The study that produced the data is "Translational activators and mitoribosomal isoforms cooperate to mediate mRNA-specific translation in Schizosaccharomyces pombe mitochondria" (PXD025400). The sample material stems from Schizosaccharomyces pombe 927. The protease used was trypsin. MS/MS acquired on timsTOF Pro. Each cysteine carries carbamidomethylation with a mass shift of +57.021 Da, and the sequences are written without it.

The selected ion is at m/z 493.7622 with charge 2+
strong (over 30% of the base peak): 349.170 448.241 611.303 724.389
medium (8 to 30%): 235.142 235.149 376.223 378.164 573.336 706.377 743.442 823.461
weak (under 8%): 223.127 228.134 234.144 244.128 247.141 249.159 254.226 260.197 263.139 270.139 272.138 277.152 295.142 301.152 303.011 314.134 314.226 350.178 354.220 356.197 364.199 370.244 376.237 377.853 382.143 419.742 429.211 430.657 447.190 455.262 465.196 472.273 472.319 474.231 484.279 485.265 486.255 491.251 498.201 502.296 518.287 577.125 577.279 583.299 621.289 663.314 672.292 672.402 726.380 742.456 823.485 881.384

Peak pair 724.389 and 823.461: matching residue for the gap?
Peak-to-peak difference 99.072; matches valine (V), residue mass 99.068.

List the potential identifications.
- YVLYVDSK, probability 99%

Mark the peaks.
234.14 -> y2 | 235.14 -> a2 | 249.16 -> int. LY-CO | 263.14 -> b2 | 277.15 -> int. LY | 349.17 -> y3 | 376.22 -> b3 | 378.16 -> int. YVD | 448.24 -> y4 | 465.20 -> int. YVDS | 491.25 -> int. LYVD | 611.30 -> y5 | 706.38 -> y6-H2O | 724.39 -> y6 | 823.46 -> y7

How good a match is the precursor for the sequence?
Error in ppm: -2.2 (calculated m/z 493.7633).

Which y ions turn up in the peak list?
y2, y3, y4, y5, y6 and y7.

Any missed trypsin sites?
None present.